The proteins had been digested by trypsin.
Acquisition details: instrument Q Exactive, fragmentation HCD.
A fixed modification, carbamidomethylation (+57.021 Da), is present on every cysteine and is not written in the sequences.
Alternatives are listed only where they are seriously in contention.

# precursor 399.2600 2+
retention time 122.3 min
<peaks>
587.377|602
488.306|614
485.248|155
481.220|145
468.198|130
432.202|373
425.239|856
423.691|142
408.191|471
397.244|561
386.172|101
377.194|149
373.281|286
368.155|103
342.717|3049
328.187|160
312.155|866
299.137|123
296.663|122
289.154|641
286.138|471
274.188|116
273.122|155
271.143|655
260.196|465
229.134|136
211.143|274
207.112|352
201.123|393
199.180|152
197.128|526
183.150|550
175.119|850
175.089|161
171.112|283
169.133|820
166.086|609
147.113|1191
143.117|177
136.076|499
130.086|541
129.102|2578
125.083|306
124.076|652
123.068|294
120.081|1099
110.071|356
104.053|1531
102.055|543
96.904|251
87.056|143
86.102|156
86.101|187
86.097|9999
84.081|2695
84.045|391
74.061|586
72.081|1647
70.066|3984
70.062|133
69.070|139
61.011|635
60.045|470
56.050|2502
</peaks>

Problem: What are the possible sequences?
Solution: LPVDILK
ID confidence: 99%

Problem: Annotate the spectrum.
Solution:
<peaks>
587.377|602 y5
488.306|614 y4
485.248|155 ?
481.220|145 ?
468.198|130 ?
432.202|373 ?
425.239|856 b4
423.691|142 ?
408.191|471 ?
397.244|561 a4
386.172|101 ?
377.194|149 ?
373.281|286 y3
368.155|103 ?
342.717|3049 y6++
328.187|160 internal VDI
312.155|866 internal PVD
299.137|123 ?
296.663|122 ?
289.154|641 ?
286.138|471 ?
274.188|116 ?
273.122|155 ?
271.143|655 ?
260.196|465 y2
229.134|136 ?
211.143|274 b2
207.112|352 ?
201.123|393 ?
199.180|152 ?
197.128|526 internal PV
183.150|550 a2
175.119|850 ?
175.089|161 ?
171.112|283 ?
169.133|820 internal PV-CO
166.086|609 ?
147.113|1191 y1
143.117|177 ?
136.076|499 ?
130.086|541 y1-NH3
129.102|2578 y1-H2O
125.083|306 ?
124.076|652 ?
123.068|294 ?
120.081|1099 ?
110.071|356 ?
104.053|1531 ?
102.055|543 ?
96.904|251 ?
87.056|143 ?
86.102|156 ?
86.101|187 ?
86.097|9999 immonium L/I
84.081|2695 immonium K-NH3
84.045|391 ?
74.061|586 ?
72.081|1647 immonium V
70.066|3984 immonium P
70.062|133 ?
69.070|139 ?
61.011|635 ?
60.045|470 ?
56.050|2502 ?
</peaks>

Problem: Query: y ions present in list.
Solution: y1, y2, y3, y4, y5 and y6.

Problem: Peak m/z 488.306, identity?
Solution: The ion at m/z 488.306 is y4, corresponding to the last 4 residues (DILK), charge 1+.

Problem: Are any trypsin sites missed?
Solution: No site was missed.

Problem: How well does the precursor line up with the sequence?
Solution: Theory gives m/z 399.2602; the error is then -0.5 ppm.